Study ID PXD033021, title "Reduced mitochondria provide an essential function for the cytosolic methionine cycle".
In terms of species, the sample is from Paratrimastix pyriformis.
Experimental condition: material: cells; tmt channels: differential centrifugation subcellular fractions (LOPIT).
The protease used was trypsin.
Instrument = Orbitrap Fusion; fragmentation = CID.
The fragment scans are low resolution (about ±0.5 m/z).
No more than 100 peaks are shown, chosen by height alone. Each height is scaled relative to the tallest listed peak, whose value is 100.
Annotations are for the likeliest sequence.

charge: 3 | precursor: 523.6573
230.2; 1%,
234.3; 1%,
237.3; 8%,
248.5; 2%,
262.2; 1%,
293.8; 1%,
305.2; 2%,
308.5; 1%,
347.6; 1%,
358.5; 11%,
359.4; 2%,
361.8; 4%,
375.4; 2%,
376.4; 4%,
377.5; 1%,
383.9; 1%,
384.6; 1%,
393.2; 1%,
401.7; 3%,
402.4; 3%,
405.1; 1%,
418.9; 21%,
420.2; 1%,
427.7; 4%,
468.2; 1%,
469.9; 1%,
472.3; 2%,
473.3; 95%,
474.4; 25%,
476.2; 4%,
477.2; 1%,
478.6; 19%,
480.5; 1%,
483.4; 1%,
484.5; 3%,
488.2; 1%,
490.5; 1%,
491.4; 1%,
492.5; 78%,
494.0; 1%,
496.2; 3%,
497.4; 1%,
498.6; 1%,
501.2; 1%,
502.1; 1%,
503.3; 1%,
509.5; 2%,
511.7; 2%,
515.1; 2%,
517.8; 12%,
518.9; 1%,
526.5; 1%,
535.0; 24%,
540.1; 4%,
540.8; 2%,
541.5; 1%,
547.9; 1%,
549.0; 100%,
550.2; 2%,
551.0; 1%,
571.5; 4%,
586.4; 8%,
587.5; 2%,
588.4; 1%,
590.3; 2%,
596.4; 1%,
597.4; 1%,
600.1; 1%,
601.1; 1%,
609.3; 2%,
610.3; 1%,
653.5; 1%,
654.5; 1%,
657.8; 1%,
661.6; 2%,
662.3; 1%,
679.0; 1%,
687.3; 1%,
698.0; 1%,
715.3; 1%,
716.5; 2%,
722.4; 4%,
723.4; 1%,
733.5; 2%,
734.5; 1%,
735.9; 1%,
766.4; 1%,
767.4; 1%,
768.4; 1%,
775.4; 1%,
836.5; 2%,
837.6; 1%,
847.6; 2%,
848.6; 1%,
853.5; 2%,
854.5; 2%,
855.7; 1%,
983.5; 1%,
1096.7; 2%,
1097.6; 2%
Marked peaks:
mz,ion
473.3,y2 +PK(tmt)
237.3,y2++
586.4,y3 +L
733.5,y4 +F
847.6,y5 +N
496.2,b2 +(tmt)-EH
609.3,b3 +L
722.4,b4 +L
361.8,b4++
418.9,b5++ +N
492.5,b6++ +F
1096.7,b7 +L
549.0,b7++
517.8,prec-H2O+++
474.4,y2 13C
497.4,b2 13C
587.5,y3 13C
610.3,b3 13C
723.4,b4 13C
734.5,y4 13C
848.6,y5 13C
1097.6,b7 13C
Proposed sequence: (tmt)-EHLLNFLPK(tmt) (99%)
Molecular formula: C69[13C]8H123N15[15N]2O17
Calculated mass: 1567.9492 Da
Error: +0.6 ppm
Intensity explained: 71%
Bond coverage: 6 of 8
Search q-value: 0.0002
Protein's organism: Paratrimastix pyriformis
Order taken from the database: E1-H2, P8-K9